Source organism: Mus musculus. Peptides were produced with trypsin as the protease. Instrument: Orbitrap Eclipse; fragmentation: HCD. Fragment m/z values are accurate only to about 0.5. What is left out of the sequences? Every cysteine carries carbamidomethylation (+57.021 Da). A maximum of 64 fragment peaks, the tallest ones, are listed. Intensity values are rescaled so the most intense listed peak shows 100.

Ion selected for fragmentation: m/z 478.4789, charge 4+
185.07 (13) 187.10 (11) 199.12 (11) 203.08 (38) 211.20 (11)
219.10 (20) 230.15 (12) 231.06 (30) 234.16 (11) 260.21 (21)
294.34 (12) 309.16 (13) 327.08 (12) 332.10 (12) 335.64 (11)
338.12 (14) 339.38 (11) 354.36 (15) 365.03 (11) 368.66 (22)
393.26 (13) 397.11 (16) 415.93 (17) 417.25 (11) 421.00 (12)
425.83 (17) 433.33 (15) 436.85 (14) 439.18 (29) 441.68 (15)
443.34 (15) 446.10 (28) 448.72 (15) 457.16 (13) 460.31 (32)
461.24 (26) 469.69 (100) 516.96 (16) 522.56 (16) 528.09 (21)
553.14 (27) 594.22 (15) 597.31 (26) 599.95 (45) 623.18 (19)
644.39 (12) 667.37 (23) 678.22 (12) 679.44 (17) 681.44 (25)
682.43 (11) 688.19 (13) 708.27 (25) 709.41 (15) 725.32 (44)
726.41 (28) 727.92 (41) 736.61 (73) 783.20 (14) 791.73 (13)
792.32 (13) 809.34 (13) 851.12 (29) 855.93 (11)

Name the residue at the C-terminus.
Arginine, written R.

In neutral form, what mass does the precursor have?
First m/z − 1.00728, then × 4: 1909.886 Da.

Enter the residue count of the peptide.
Its length is 16 residues.

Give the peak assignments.
y2 = 338.12, y3 = 439.18, y4 = 553.14, y5 = 667.37, y10^2+ = 644.39, y14^2+ = 851.12, y15^3+ = 599.95, b2 = 211.20, y12^2+ or b13^2+ = 736.61

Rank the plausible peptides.
1) LPTQPSHSHCVNNTYR: very high

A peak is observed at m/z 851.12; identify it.
The signal at m/z 851.12 is annotated y14^2+: the last 14 residues (TQPSHSHCVNNTYR), charge 2+.